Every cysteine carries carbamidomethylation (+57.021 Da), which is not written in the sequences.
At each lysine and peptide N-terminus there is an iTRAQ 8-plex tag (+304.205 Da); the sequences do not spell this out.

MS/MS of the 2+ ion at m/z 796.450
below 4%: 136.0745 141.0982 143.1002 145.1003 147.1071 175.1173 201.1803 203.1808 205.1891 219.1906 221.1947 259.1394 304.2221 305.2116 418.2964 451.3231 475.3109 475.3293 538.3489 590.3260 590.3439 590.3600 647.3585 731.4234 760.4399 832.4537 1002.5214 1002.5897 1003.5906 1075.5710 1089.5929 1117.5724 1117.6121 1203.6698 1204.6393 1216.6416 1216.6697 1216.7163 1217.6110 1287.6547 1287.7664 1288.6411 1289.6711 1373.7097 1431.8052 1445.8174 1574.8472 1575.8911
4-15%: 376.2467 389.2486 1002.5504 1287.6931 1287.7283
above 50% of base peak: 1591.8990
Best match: AVDGITLNDITR
Posterior probability: 0.99
Explained intensity: 22%
Bonds covered: 7 of 11
Measured neutral mass: 1590.885 Da
Order taken from the database: T6-D9, I10-T11
Interpreted peaks: 175.12 = y1; 259.14 = y2-NH3; 305.21 = intact tag; 376.25 = b1; 389.25 = y3; 475.31 = b2; 590.34 = b3; 647.36 = b4; 760.44 = b5; 832.45 = y7; 1002.55 = y9; 1117.57 = y10; 1216.64 = y11

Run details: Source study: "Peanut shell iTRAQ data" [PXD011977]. Sample source (organism): Arachis hypogaea. Conditions of this sample: run type: fraction series; material: shell; extract: high-pH reversed-phase peptide fraction; itraq channels: mixed treatment conditions. The proteins were cleaved with trypsin. The measurements were made on TripleTOF 5600.